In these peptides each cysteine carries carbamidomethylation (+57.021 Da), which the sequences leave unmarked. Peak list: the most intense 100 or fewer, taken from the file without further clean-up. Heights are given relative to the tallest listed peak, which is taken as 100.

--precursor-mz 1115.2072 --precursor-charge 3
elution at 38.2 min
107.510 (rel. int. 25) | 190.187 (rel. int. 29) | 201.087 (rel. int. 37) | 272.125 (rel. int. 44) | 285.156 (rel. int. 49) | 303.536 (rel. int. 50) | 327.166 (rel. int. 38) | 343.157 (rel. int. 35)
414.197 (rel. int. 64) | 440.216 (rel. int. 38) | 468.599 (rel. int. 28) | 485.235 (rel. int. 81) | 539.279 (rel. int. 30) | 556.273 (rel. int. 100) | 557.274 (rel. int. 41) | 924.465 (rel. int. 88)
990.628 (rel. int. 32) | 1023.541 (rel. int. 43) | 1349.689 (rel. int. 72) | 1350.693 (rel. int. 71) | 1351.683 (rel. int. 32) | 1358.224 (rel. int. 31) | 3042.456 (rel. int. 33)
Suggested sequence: EAAAAPAAASGPNQM[Oxidation]SFTFASPTQVFFNGANVR
How sure: toss-up, 60%
Also possible: -
Peak labels:
- 924.465: y8
- 1023.541: y9
- 1349.689: y12
- 201.087: b2
- 272.125: b3
- 343.157: b4
- 414.197: b5
- 285.156: int(ANV)
- 327.166: int(PTQ)
- 1350.693: y12 iso1

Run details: Proteins were cut into peptides with trypsin. Measured on Q Exactive HF (HCD).